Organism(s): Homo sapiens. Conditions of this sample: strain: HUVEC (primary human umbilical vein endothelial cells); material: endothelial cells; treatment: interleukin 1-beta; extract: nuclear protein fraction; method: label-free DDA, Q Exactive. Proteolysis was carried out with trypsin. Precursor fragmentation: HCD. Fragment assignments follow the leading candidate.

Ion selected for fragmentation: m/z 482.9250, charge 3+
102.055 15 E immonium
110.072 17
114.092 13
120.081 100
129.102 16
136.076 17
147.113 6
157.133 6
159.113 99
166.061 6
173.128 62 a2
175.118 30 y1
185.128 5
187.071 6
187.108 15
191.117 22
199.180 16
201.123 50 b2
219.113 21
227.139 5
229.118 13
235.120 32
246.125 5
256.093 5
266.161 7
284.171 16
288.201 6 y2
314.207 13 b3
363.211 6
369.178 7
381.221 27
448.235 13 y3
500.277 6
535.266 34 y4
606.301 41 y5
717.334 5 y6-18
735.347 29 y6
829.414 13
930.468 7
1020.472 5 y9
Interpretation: SLLIN(+0.98)AVEASC(+57.02)IR (0.99)
Monoisotopic mass: 1445.7548 Da | Precursor error: -1.1 ppm | Neutral mass: 1445.753 Da | Residues the ladder does not order: S1-L2, N5-V7